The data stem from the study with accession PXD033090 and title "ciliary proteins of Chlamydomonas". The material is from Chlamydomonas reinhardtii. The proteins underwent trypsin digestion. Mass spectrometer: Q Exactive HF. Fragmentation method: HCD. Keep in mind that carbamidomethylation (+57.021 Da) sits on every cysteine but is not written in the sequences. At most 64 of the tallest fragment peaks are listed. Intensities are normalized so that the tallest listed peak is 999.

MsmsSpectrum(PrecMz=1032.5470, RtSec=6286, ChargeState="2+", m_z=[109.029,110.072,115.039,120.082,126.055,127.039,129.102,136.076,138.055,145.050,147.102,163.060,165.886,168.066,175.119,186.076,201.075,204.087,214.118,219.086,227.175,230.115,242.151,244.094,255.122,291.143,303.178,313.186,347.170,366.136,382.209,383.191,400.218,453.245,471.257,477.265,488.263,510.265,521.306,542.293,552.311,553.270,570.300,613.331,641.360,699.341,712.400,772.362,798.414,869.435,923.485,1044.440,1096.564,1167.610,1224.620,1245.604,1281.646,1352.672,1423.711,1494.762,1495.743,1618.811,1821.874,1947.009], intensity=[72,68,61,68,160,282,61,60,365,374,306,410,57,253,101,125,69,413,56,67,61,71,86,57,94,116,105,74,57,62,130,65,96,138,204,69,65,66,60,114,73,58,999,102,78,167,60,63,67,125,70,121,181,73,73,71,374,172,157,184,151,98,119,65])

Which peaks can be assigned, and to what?
175.119 y1 +R, 570.300 y6, 699.341 y7 +E, 798.414 y8 +V, 869.435 y9 +A, 1167.610 y13, 1224.620 y14 +G, 1281.646 y15 +G, 1352.672 y16 +A, 1423.711 y17 +A, 230.115 b3 +SAA, 400.218 b5 +VA, 471.257 b6 +A, 641.360 b8 +VA, 712.400 b9 +A, 1096.564 b15, 1494.762 b19, 553.270 y6-NH3, 382.209 b5-H2O, 453.245 b6-H2O, 552.311 b7-H2O, 214.118 internal-AAA, 242.151 internal-AAV, 313.186 internal-AAVA

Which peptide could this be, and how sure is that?
SAAVAAVAAAGGAGAVAVEPPSGGR 99%

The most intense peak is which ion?
The signal at m/z 570.300 corresponds to y6, namely the last 6 residues (PPSGGR), charge 1+.

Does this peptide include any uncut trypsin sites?
The peptide contains none.